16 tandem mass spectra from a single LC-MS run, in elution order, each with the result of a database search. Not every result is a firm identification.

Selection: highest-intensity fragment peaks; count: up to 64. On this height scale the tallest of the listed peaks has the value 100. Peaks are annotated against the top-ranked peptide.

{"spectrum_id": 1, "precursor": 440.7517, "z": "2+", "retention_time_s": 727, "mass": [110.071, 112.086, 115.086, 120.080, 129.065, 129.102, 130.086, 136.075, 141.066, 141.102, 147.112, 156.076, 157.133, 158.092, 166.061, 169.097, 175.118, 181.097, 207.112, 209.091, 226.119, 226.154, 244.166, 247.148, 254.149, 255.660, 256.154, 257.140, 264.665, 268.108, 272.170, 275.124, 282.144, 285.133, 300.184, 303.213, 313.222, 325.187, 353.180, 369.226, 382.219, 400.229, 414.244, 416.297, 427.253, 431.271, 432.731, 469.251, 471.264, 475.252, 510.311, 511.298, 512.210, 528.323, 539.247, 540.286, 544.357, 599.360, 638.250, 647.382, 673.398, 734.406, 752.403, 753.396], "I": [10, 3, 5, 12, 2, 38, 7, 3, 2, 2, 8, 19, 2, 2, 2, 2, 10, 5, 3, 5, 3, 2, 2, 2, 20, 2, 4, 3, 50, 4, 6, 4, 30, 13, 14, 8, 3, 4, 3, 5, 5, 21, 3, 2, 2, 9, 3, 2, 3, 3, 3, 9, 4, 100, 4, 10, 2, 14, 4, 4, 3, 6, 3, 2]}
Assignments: y1 +K 147.112, y2 +R 303.213, y3 +Q 431.271, y4 +P 528.323, y4²⁺ 264.665, y5 +A 599.360, y5²⁺ 300.184, b3 +(-18.01)-EGL 282.144, b4 +A 353.180, y1-H2O 129.102, y1-NH3 130.086, y3-NH3 414.244, y4-H2O 510.311, y4-NH3 511.298, y4-NH3²⁺ 256.154, a2 141.066, a3 254.149, a4 325.187, int AP-CO 141.102, int AP 169.097, int PQ 226.119, int PQR 382.219, immonium R-NH3 112.086
Leading candidate: (-18.01)-EGLAPQRK (leaning)

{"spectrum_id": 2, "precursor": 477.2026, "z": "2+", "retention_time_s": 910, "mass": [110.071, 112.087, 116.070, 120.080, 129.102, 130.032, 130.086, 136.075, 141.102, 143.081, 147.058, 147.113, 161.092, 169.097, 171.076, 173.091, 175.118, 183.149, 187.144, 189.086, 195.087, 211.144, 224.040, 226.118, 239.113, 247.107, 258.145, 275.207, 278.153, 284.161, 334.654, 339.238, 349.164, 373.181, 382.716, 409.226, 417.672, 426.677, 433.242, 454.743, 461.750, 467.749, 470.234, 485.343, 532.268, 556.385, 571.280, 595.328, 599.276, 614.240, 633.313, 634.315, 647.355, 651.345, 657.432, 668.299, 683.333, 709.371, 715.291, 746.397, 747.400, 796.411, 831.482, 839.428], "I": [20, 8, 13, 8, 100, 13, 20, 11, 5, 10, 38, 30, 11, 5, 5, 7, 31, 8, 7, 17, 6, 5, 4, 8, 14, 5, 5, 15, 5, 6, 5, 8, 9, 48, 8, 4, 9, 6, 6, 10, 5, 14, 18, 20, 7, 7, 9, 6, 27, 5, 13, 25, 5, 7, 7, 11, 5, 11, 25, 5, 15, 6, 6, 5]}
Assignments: -
Leading candidate: none found

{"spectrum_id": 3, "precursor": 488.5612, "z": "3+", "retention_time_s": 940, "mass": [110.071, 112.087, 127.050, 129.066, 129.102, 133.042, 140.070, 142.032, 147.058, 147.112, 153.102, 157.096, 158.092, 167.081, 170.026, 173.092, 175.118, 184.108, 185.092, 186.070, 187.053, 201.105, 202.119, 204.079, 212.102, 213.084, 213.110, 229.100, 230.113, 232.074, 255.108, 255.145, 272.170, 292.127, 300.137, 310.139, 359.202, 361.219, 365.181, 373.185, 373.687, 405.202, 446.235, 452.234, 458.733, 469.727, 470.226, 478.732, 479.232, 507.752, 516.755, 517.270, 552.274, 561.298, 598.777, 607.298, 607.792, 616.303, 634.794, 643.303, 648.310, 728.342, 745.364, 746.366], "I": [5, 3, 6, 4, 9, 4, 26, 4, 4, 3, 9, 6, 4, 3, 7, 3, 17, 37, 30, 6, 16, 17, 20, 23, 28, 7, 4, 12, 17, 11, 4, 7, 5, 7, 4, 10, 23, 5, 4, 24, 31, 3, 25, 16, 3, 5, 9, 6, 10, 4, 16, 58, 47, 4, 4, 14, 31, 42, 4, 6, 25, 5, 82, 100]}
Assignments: y1 +R 175.118, y3 +VS 361.219, y5 +AE 561.298, y6²⁺ +R 359.202, y8²⁺ +AD 452.234, y9²⁺ +E 516.755, y10²⁺ +A 552.274, y11²⁺ +Q 616.303, b2 +GC[+71.0371] 232.074, y1-NH3 158.092, y9-H2O²⁺ 507.752, y11-H2O²⁺ 607.298, y11-NH3²⁺ 607.792, a2 204.079, immonium R-NH3 112.087
Leading candidate: GC[+71.0371]QAEADRAEVSR via the M+1 peak (fairly confident)
Protein: RRP12-like protein (RRP12, Q5JTH9)

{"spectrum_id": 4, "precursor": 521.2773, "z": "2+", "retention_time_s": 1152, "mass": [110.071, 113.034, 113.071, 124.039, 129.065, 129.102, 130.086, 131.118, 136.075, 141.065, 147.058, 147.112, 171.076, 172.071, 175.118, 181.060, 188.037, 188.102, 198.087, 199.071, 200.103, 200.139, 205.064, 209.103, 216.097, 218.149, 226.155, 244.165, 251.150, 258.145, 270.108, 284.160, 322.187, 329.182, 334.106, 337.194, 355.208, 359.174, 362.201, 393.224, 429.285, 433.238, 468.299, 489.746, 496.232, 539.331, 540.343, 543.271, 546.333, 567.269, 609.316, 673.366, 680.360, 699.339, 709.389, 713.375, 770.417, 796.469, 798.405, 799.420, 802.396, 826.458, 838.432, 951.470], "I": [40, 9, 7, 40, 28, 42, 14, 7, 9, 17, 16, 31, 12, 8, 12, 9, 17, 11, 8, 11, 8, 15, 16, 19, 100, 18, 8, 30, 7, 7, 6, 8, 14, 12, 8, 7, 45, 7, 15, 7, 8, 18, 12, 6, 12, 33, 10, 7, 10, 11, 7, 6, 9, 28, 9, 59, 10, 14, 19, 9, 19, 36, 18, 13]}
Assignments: y1 +K 147.112, y2 +A 218.149, y3 +H 355.208, y5 +AI 539.331, y6 +C[+71.0371] 713.375, y7 +L 826.458, b2 +TN 216.097, b3 +L 329.182, y1-H2O 129.102, y1-NH3 130.086, y2-H2O 200.139, b2-H2O 198.087, b2-NH3 199.071, a2 188.102, int AIH 322.187, int LC[+71.0371]A 359.174, int AIHA 393.224, int C[+71.0371]AIH 496.232, immonium H 110.071
Leading candidate: TNLC[+71.0371]AIHAK (fairly confident)

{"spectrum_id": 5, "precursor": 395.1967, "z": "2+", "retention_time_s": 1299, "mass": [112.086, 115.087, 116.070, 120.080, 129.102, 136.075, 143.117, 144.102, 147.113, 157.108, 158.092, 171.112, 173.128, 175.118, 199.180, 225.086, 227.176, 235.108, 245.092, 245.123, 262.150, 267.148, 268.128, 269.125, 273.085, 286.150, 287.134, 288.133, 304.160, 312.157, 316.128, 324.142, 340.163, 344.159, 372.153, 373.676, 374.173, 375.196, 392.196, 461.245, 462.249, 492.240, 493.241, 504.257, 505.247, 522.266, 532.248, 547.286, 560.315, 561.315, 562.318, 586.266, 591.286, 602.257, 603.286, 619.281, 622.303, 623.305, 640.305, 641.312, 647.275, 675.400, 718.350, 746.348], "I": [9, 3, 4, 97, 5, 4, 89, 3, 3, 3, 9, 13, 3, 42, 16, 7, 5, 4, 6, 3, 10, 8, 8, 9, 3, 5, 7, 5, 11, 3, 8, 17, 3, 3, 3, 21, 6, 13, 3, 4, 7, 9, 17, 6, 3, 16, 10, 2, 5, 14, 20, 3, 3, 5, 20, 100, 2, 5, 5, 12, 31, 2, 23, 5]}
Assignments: y1 +R 175.118, y2 +E 304.160, y3 +A 375.196, y4 +F 522.266, y5 +D(-18.01) 619.281, y6 +V 718.350, b2 +AV 171.112, b3 +D(-18.01) 268.128, y1-H2O 157.108, y1-NH3 158.092, y2-H2O 286.150, y2-NH3 287.134, y4-H2O 504.257, y5-NH3 602.257, a2 143.117, int D(-18.01)F 245.092, int D(-18.01)FA 316.128, int VD(-18.01)F 344.159, immonium R-NH3 112.086, immonium F 120.080
Leading candidate: AVD(-18.01)FAER (fairly confident)
Molecular formula: C35H52N10O11 | Theoretical neutral mass: 788.3817 Da | Error: -3.6 ppm | Share of listed intensity explained: 59% | Protein: Large ribosomal subunit protein uL2 (RPL8, P62917) | Order taken from the database: none

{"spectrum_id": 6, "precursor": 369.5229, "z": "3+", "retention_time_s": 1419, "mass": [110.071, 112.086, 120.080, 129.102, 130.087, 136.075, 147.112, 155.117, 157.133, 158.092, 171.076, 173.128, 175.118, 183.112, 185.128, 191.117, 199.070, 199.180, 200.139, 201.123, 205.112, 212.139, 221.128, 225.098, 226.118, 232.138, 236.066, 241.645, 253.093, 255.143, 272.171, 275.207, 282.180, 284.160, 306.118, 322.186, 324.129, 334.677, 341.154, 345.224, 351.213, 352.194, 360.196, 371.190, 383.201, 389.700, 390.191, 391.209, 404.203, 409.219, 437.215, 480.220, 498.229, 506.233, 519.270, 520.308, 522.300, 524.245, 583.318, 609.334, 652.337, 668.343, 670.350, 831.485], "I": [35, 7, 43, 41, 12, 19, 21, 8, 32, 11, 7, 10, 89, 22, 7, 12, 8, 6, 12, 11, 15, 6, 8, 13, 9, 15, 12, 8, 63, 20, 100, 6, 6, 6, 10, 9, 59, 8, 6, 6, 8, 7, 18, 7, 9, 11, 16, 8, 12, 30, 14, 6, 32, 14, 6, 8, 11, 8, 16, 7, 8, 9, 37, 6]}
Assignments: y1 +R 175.118, y2 +P 272.171, y5 +LS(-18.01)E 583.318, y6 +S 670.350, b2 +DH 253.093, b3 +A 324.129, b4 +I 437.215, b5 +S 524.245, y1-NH3 158.092, y2-NH3 255.143, y3-H2O 383.201, y6-H2O 652.337, b3-H2O 306.118, b5-H2O 506.233, a2 225.098, a4 409.219, int LS(-18.01)-CO 155.117, int AI-CO 157.133, int S(-18.01)E-CO 171.076, int IS-CO 173.128, int LS(-18.01) 183.112, int AI 185.128, int S(-18.01)E 199.070, int IS 201.123, int HAI 322.186, immonium H 110.071, immonium R-NH3 112.086
Leading candidate: DHAISLS(-18.01)EPR (tentative); DHAISLSE(-18.01)PR (tentative)
Protein: Protein PRRC2C (PRRC2C, Q9Y520)

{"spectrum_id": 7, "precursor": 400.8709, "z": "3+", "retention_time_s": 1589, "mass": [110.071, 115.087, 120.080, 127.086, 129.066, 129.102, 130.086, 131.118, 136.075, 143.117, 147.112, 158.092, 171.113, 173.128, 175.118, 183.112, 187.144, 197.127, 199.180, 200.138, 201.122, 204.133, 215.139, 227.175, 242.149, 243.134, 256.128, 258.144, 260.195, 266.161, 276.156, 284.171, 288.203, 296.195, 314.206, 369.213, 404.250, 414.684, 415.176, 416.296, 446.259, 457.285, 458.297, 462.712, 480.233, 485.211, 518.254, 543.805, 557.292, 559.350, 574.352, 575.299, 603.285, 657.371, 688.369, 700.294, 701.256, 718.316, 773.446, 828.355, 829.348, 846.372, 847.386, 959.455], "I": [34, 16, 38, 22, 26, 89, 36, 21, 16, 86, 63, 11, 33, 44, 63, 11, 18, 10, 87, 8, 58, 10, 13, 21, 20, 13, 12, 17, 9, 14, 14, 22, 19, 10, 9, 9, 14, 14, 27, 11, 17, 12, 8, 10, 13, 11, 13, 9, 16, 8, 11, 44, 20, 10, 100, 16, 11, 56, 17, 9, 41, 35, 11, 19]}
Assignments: y1 +K 147.112, y2 +H 284.171, y4 +TW(+31.99) 603.285, y5 +D 718.316, y6 +Q 846.372, y7 +I 959.455, y7²⁺ 480.233, b2 +AG 129.066, b3 +I 242.149, y1-H2O 129.102, y1-NH3 130.086, y2-H2O 266.161, y3-NH3 485.211, y6-H2O 828.355, y6-NH3 829.348, y6-H2O²⁺ 414.684, y6-NH3²⁺ 415.176, immonium H 110.071
Leading candidate: AGIIQDTW(+31.99)HK (fairly confident)
Molecular formula: C53H81N15O17 | Theoretical neutral mass: 1199.5935 Da | Error: -2.2 ppm | Share of listed intensity explained: 35% | Protein: Ribosome-binding protein 1 (RRBP1, Q9P2E9) | Order taken from the database: A1-G2, T7-W8

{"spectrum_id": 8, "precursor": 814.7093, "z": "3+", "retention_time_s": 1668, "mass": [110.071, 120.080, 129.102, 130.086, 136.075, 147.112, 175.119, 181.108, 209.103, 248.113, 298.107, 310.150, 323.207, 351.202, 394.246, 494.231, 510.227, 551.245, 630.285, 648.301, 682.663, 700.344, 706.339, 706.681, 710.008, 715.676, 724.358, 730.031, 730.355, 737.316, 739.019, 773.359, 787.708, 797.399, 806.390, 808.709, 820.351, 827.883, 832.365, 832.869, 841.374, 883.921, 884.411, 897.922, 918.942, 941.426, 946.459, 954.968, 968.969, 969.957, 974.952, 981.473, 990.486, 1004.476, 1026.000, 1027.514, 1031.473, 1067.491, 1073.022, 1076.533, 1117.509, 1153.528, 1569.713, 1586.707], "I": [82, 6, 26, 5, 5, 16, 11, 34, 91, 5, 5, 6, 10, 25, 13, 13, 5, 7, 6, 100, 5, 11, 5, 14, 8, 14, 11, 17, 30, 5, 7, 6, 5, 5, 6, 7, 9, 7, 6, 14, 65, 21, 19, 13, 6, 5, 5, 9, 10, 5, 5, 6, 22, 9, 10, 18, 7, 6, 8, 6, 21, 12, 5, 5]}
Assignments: y1 +K 147.112, y2 +C[+47.9847] 298.107, y4 +PV 494.231, y5 +G 551.245, y6 +P 648.301, y17²⁺ 1031.473, y19²⁺ +TA 1117.509, b2 +HA 209.103, b3 +T 310.150, b5 +AE 510.227, b14²⁺ 841.374, b15²⁺ +I 897.922, b16²⁺ +P 946.459, b17²⁺ +G 974.952, b19²⁺ +PV 1073.022, y1-H2O 129.102, y1-NH3 130.086, b14-H2O²⁺ 832.365, b14-NH3²⁺ 832.869, a2 181.108, prec-H2O³⁺ 808.709, int PGPV 351.202, immonium H 110.071
Leading candidate: HATAEEVEEEERDRIPGPVC[+47.9847]K (tentative)

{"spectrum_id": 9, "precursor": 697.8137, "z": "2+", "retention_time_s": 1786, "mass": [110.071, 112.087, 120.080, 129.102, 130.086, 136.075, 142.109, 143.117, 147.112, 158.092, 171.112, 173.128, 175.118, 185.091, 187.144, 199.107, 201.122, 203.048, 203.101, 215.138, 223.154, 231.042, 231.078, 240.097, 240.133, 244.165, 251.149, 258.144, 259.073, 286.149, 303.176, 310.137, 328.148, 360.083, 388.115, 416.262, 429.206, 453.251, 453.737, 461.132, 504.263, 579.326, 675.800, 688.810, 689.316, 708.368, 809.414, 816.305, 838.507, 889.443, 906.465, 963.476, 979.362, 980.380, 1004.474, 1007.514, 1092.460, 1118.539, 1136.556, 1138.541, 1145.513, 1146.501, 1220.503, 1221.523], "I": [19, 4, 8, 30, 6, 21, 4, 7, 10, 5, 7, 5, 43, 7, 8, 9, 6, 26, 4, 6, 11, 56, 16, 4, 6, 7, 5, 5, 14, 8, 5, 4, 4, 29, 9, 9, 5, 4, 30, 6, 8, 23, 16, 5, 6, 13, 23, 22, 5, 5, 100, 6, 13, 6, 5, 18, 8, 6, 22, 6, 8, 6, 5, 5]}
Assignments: y1 +R 175.118, y2 +Q 303.176, y3 +L 416.262, y4 +Y 579.326, y5 +E 708.368, y6 +T 809.414, y7 +P 906.465, y7²⁺ 453.737, y8 +T 1007.514, y8²⁺ 504.263, y9 +E 1136.556, b2 +M(+15.99)E(-18.01) 259.073, b3 +E 388.115, b7 816.305, b8 +Y 979.362, b9 +L 1092.460, b10 +Q 1220.503, y1-NH3 158.092, y2-NH3 286.149, y7-NH3 889.443, y9-H2O 1118.539, a2 231.078, prec-H2O²⁺ 688.810, int TP-CO 171.112, int TP 199.107, int ETP-H2O 310.137, int ETP 328.148, immonium R-NH3 112.087, immonium Y 136.075, prec-H2O²⁺ iso1 689.316
Leading candidate: M(+15.99)E(-18.01)ETPTEYLQR (fairly confident)
Molecular formula: C59H91N15O22S | Theoretical neutral mass: 1393.6184 Da | Error: -4.0 ppm | Share of listed intensity explained: 57% | Protein: ATP-binding cassette sub-family F member 1 (ABCF1, Q8NE71) | Order taken from the database: M1-E2

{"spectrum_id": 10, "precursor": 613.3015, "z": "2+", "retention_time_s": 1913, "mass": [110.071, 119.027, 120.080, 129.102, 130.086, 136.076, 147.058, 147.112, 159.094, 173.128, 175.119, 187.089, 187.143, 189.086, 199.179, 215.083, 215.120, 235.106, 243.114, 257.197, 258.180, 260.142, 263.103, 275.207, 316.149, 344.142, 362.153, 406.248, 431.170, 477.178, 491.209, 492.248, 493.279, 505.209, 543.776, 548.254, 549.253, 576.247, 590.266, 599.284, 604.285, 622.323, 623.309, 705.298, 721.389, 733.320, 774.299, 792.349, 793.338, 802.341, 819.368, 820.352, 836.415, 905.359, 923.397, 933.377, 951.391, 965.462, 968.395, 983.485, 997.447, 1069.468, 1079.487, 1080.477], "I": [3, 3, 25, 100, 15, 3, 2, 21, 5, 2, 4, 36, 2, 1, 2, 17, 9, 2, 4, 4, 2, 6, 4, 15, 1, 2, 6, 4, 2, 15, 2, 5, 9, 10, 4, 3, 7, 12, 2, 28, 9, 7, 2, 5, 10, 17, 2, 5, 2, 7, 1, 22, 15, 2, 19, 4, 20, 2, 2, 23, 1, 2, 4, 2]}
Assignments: -
Leading candidate: no peptide assigned

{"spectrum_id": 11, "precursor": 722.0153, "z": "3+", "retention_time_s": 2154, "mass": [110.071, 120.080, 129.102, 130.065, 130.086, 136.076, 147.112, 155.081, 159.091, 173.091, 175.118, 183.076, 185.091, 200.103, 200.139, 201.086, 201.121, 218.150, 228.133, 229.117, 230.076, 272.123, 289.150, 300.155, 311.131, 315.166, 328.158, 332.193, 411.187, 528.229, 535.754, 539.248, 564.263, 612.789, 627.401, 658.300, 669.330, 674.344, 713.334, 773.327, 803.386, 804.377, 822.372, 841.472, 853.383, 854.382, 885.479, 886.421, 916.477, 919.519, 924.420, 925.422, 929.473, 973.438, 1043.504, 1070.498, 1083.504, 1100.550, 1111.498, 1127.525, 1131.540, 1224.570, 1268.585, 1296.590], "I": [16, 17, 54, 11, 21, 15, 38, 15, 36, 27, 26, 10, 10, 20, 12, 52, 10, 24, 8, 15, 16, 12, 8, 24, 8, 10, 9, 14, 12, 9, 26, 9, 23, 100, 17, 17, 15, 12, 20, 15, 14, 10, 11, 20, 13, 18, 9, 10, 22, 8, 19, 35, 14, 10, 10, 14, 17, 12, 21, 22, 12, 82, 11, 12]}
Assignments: y1 +R 175.118, y4 +QW(+31.99)H 658.300, y5 +D 773.327, y6 +L 886.421, y7 +S 973.438, y8 +P 1070.498, y8²⁺ 535.754, y9 +G 1127.525, y9²⁺ 564.263, y10 +P 1224.570, y10²⁺ 612.789, y11²⁺ +L 669.330, b2 +AE 201.086, b3 +A 272.123, b2-H2O 183.076, a2 173.091, int PG 155.081, int PS 185.091, int AQ 200.103, int QV-CO 200.139, int SL 201.121, int QV 228.133, int VE 229.117, int VEA 300.155, int AQQ 328.158, immonium H 110.071, immonium W 159.091
Leading candidate: AEAQQVEALPGPSLDQW(+31.99)HR (fairly confident)
Molecular formula: C93H142N28O32 | Theoretical neutral mass: 2163.0345 Da | Error: -4.8 ppm | Share of listed intensity explained: 51% | Protein: ADP-ribosylation factor-like protein 6-interacting protein 4 (ARL6IP4, Q66PJ3) | Order taken from the database: A1-E2, Q4-A8, Q16-H18

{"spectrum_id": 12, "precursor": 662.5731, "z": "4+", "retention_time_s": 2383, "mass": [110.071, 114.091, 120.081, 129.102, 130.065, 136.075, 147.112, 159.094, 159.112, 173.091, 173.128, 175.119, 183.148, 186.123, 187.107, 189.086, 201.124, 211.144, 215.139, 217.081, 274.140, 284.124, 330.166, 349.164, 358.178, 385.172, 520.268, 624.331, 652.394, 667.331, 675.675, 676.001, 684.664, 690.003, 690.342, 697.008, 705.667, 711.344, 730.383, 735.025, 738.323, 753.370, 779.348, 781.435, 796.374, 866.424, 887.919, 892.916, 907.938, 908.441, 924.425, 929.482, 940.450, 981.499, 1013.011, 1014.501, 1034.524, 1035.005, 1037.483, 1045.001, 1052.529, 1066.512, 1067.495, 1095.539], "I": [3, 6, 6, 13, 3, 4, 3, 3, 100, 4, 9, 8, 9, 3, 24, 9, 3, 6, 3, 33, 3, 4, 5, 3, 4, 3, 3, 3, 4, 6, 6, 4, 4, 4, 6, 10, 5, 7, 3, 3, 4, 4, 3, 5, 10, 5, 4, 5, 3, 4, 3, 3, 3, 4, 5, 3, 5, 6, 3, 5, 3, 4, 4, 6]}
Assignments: y1 +R 175.119, y2 +C[+71.0371] 349.164, y3 +K[+43.0058] 520.268, y4 +F 667.331, y5 +E 796.374, y7 +GK 981.499, y8 +N 1095.539, y13²⁺ 887.919, y16²⁺ +PIM[+15.9949] 1066.512, y16³⁺ 711.344, b2 +SV 187.107, b3 +S 274.140, y5-NH3 779.348, b4-H2O 385.172, a2 159.112, int LP-CO 183.148, int GK 186.123, int SE-CO 189.086, int LP 211.144, int SE 217.081, int SEL 330.166, int PIM[+15.9949] 358.178, int PIM[+15.9949]HQD 738.323, immonium H 110.071, immonium F 120.081, immonium W 159.094
Leading candidate: SVSELPIM[+15.9949]HQDWLNGKEFK[+43.0058]C[+71.0371]R (doubtful)

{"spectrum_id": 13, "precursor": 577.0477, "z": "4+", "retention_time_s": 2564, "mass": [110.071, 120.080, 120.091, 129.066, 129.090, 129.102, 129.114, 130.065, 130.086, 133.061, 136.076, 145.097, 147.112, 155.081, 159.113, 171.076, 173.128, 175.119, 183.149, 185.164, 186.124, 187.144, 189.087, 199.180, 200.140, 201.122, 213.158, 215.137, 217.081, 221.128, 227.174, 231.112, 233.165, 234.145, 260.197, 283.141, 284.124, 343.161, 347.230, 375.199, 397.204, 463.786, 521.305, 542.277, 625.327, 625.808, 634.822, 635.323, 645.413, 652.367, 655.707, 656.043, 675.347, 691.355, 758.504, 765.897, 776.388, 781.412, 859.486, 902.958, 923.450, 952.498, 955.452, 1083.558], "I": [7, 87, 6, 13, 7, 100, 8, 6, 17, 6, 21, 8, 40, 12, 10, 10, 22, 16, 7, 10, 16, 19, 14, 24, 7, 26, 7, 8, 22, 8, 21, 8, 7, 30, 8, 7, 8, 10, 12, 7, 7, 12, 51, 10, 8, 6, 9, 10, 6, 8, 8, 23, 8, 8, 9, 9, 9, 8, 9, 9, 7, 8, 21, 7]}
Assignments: y1 +K 147.112, y2 +S 234.145, y3 +L 347.230, y6 +SAF 652.367, y7 +E 781.412, y8 +C[+71.0371] 955.452, y9 +K 1083.558, y9²⁺ 542.277, y11²⁺ +NA 634.822, y12²⁺ +L 691.355, b2 +TD 217.081, b7 776.388, b8 +F 923.450, y1-H2O 129.102, y1-NH3 130.086, y11-H2O²⁺ 625.808, a2 189.087, int VFQ 375.199, immonium F 120.080, y11²⁺ iso1 635.323
Leading candidate: TDGKVFQFLNAKC[+71.0371]ESAFLSK via the M+1 peak (fairly confident)
Protein: Large ribosomal subunit protein eL24 (RPL24, P83731)

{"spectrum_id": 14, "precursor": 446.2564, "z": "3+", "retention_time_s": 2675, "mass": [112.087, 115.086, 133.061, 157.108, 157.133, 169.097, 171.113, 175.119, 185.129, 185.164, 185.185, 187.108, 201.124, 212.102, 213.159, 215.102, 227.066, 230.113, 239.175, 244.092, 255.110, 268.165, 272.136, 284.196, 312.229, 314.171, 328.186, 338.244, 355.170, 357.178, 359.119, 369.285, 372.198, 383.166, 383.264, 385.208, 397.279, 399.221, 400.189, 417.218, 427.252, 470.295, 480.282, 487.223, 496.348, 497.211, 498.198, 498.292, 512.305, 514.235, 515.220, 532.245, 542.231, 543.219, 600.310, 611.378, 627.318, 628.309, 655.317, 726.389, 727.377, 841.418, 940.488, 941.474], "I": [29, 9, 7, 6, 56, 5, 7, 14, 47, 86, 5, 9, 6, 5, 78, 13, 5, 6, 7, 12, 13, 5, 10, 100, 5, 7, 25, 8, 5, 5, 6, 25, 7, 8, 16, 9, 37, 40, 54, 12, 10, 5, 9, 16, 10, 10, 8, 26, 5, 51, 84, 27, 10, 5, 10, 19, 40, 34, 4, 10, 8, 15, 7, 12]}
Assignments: y1 +R 175.119, y3 +QN 417.218, y4 +D(-18.01) 514.235, y5 +I 627.318, y6 +V 726.389, y7 +D 841.418, y8 +V 940.488, b2 +LV 213.159, b3 +A 284.196, b4 +I 397.279, b5 +V 496.348, b6 +D 611.378, y1-H2O 157.108, y2-NH3 272.136, y3-NH3 400.189, y4-NH3 497.211, a2 185.164, a4 369.285, int AI-CO 157.133, int VA 171.113, int AI 185.129, int VD-CO 187.108, int VD 215.102, int VDV 314.171, int IVD 328.186, int VAIV 383.264, int AIVD 399.221, int IVDV 427.252, immonium R-NH3 112.087
Leading candidate: LVAIVDVID(-18.01)QNR (fairly confident)
Molecular formula: C59H101N17O18 | Theoretical neutral mass: 1335.7510 Da | Error: -2.7 ppm | Share of listed intensity explained: 68% | Protein: Large ribosomal subunit protein eL14 (RPL14, P50914) | Order taken from the database: L1-V2, Q10-N11

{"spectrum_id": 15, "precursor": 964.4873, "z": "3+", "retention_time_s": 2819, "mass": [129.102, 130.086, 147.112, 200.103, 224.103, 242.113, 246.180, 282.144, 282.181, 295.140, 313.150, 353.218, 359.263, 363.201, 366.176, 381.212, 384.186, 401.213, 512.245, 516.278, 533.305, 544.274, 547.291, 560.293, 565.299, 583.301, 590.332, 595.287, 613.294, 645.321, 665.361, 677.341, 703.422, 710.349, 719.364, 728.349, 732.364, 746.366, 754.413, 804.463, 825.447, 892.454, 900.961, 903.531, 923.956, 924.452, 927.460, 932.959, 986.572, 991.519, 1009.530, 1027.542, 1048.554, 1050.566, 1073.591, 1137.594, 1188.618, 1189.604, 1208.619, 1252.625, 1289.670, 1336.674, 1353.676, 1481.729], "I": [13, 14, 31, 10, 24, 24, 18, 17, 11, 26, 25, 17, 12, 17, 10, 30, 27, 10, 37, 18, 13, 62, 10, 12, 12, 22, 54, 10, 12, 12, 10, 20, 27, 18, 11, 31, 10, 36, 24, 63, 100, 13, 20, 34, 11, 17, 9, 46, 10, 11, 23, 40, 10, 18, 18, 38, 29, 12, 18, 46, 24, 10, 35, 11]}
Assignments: y1 +K 147.112, y2 +V 246.180, y3 +L 359.263, y4 +C[+71.0371] 533.305, y5 +G 590.332, y6 +L 703.422, y7 +T 804.463, y8 +V 903.531, y9 +M[+15.9949] 1050.566, y10 +S 1137.594, y11 +N[+0.9840] 1252.625, y12 +T 1353.676, y12²⁺ 677.341, y13 +Q 1481.729, y18²⁺ 932.959, b6 583.301, b7 +Y 746.366, b10 +PLA 1027.542, y1-H2O 129.102, y1-NH3 130.086, y4-NH3 516.278, y9-CH4SO 986.572, y10-H2O²⁺ 560.293, y11-CH4SO 1188.618, y12-CH4SO 1289.670, y13-H2O²⁺ 732.364, y18-CH4SO²⁺ 900.961, y18-H2O²⁺ 923.956, y18-NH3²⁺ 924.452, b3-H2O 282.144, b6-H2O 565.299, b10-H2O 1009.530, int AQ 200.103, int PGS-H2O 224.103, int PGS 242.113, int PLA 282.181, int APGS 313.150, int PPSV 381.212, int PGSAA 384.186, int PGSAAQ 512.245, int PPSVY 544.274
Leading candidate: TTPPSVYPLAPGSAAQTN[+0.9840]SM[+15.9949]VTLGC[+71.0371]LVK (fairly confident)

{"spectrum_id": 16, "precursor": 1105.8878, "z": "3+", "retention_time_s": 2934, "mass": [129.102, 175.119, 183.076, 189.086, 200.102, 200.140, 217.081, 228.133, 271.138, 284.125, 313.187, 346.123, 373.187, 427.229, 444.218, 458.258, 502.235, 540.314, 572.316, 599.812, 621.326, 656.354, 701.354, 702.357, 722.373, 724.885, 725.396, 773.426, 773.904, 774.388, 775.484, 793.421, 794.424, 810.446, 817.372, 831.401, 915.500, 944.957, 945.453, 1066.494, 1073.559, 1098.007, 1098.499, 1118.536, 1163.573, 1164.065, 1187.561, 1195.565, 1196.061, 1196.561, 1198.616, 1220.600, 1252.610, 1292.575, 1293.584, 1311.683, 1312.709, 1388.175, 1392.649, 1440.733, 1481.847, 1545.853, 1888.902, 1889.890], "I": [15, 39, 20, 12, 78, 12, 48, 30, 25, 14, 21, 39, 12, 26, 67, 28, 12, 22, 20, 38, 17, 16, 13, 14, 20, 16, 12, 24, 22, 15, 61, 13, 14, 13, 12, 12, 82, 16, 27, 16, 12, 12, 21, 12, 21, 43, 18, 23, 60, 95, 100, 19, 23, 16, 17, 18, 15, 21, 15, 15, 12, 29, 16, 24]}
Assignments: y1 +R 175.119, y7 915.500, y7²⁺ 458.258, y10 +PAD 1198.616, y10²⁺ 599.812, y11 +L 1311.683, y11²⁺ 656.354, y12 +E 1440.733, b9-H3PO4²⁺ 427.229, b15-H3PO4²⁺ 724.885, int EGP 284.125
Leading candidate: IARLS(+79.97)SGEGPTLANVSELELPADPKWELSR (doubtful); IARLSS(+79.97)GEGPTLANVSELELPADPKWELSR (doubtful)

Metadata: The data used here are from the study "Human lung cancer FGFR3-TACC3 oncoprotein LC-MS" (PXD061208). The sample analysed here came from Homo sapiens. RIPA lysis, anti-FLAG M2 bead immunoprecipitation, FASP trypsin digestion; nanoLC (C18, 60 min gradient) on Orbitrap Exploris 480 with FAIMS (-40/-60 V), DDA HCD, label-free. Conditions of this sample: strain: A549; material: cell lysate immunoprecipitate; genotype: FGFR3 overexpression; extract: anti-FLAG immunoprecipitation. The digest was prepared with trypsin. MS instrument: Orbitrap Exploris 480 | fragmentation: HCD.